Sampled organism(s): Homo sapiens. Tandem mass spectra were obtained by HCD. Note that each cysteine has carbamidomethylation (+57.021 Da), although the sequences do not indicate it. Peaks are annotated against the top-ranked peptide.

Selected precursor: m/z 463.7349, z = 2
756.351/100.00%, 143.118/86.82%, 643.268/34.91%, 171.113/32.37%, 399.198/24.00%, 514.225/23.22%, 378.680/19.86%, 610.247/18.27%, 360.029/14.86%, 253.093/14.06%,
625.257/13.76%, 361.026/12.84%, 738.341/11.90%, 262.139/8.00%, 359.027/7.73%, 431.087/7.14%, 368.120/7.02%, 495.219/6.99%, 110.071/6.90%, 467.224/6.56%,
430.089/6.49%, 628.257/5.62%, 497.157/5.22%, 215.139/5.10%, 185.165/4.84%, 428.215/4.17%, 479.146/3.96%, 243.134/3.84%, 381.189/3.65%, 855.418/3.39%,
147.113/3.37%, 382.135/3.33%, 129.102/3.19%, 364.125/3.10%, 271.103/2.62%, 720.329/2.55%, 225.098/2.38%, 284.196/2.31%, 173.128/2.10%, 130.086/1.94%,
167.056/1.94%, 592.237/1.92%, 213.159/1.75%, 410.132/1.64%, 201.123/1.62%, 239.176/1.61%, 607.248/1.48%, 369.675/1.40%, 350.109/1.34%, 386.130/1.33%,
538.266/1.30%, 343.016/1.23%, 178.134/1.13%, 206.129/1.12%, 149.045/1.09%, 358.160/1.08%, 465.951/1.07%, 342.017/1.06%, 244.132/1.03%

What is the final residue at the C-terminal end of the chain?
Lysine, written K.

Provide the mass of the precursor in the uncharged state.
M = (m/z − 1.00728) × 2 = 925.455 Da.

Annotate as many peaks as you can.
Imm-H = 110.071, y1-H2O = 129.102, y1-NH3 = 130.086, a2 = 143.118, y1 = 147.113, b2 = 171.113, internal VL-CO = 185.165, internal VL = 213.159, internal LE-CO = 215.139, internal DH-CO = 225.098, internal LE = 243.134, y2-H2O = 244.132, internal DH = 253.093, y2 = 262.139, b3 = 284.196, internal LED = 358.160, internal EDH-H2O = 364.125, internal DHD = 368.120, y6-H2O^2 = 369.675, y6^2 = 378.680, y3-H2O = 381.189, internal EDH = 382.135, y3 = 399.198, y7^2 = 428.215, internal LEDH = 495.219, y4 = 514.225, y5-H2O = 625.257, y5 = 643.268, y6-H2O = 738.341, y6 = 756.351, y7 = 855.418

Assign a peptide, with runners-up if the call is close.
AVLEDHDK
Certainty: very high, 99%